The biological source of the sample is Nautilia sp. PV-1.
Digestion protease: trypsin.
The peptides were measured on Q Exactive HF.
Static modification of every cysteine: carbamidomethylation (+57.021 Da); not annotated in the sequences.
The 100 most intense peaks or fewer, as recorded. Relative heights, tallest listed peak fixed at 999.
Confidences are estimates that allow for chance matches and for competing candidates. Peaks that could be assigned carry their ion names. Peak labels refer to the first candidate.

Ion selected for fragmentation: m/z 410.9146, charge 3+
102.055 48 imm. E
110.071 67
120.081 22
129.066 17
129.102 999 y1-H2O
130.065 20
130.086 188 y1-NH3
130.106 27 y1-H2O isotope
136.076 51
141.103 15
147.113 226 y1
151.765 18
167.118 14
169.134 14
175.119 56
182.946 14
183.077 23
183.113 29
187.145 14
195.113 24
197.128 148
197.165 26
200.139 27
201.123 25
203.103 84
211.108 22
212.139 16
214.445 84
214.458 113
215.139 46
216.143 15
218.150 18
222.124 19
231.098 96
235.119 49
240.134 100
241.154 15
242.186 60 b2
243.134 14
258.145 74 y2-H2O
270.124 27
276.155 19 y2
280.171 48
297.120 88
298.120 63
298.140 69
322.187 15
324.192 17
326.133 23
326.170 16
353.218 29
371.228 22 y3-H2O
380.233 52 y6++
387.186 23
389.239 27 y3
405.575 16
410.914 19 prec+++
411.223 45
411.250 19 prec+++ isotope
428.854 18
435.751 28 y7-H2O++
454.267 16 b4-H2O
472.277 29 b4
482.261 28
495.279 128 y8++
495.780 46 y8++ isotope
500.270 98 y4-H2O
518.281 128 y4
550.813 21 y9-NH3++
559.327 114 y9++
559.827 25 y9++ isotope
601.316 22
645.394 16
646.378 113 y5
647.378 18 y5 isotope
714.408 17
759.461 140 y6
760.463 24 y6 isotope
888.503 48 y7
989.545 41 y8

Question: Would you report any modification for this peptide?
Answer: No, there is none to report.

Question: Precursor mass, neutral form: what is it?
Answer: That works out to 1229.722 Da: (m/z − 1.00728) × 3.

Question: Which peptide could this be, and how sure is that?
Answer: LKTEIKELEK (prob. 0.99)